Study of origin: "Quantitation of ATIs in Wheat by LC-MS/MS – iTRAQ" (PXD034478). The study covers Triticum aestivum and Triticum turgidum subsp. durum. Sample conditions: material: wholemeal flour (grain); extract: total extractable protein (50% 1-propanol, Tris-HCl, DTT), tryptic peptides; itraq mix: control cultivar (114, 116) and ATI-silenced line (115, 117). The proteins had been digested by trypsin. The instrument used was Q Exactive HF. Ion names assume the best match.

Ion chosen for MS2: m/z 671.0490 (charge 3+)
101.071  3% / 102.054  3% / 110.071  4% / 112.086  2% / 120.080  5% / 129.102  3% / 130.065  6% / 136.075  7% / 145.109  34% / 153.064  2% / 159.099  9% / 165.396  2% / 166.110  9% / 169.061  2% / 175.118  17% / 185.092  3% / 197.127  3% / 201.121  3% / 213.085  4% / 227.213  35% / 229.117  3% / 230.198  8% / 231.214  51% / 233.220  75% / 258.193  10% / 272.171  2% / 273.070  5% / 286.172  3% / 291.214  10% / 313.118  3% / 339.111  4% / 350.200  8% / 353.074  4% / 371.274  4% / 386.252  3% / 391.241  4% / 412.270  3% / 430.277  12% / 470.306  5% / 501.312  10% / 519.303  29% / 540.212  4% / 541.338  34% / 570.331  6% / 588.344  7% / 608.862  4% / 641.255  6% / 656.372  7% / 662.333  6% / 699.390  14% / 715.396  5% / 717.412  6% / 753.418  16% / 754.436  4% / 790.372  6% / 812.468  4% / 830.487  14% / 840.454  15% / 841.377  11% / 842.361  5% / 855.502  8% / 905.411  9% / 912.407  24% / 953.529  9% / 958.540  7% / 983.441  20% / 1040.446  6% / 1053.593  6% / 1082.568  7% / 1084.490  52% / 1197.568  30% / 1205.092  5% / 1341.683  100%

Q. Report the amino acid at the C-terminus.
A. Arginine, i.e. R.

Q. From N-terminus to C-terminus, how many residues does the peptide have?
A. A total of 17 residues.

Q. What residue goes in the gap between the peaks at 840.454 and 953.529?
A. Peak-to-peak difference 113.075; matches leucine or isoleucine (L/I), residue mass 113.084.

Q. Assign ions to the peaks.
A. 101.07 = immonium Q, 102.05 = immonium E, 112.09 = immonium R-NH3, 120.08 = immonium F, 145.11 = tag ion, 175.12 = y1, 391.24 = b2, 470.31 = y4, 519.30 = b3, 541.34 = y5, 656.37 = y6, 699.39 = b5-H2O, 717.41 = b5, 753.42 = y7, 812.47 = b6-H2O, 830.49 = b6, 840.45 = y8, 953.53 = y9, 1082.57 = y10

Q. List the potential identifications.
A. [iTRAQ4plex]-FVQPTIVEISPDAPVVR
Assignment confidence: 99%

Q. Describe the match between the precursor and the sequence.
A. Theory gives m/z 671.0497; the error is then -1.0 ppm.

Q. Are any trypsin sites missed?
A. The peptide contains none.